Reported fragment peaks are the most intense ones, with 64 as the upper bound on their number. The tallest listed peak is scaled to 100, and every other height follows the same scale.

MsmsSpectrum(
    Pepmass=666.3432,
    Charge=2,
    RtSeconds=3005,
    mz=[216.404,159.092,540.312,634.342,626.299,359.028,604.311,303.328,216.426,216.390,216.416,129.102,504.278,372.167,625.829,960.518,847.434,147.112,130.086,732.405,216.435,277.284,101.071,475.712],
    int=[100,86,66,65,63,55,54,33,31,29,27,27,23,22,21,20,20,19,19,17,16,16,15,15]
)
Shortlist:
1. WGQLDKPVNM(+15.99)K (99%)
Modified residues: oxidation on M10; Molecular formula: C59H94N16O17S; Calculated monoisotopic mass: 1330.6704 Da; Cleavages seen: 5 of 10; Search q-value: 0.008; Residues the ladder does not order: W1-Q3, P7-M10
Interpreted peaks:
| m/z | ion |
|---|---|
| 101.071 | immonium Q |
| 129.102 | y1-H2O |
| 130.086 | y1-NH3 |
| 147.112 | y1 |
| 159.092 | immonium W |
| 372.167 | b3 |
| 540.312 | y5-CH4SO |
| 604.311 | y5 |
| 634.342 | precursor-CH4SO^2 |
| 732.405 | y6 |
| 847.434 | y7 |
| 960.518 | y8 |

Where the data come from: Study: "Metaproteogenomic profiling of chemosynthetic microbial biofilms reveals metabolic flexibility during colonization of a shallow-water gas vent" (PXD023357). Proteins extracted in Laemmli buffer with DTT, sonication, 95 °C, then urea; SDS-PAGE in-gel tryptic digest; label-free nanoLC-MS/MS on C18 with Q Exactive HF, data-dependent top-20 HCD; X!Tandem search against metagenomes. Recorded for this sample: organism: microbial mat metagenome (Epsilon- and Gammaproteobacteria); material: filamentous microbial biofilm; setting: shallow-water marine gas vent, about 3 m depth; extract: total protein, Laemmli buffer and urea, in-gel trypsin digest; method: label-free nanoLC-MS/MS, C18, Q Exactive HF, data-dependent acquisition. Protein digestion was performed with trypsin.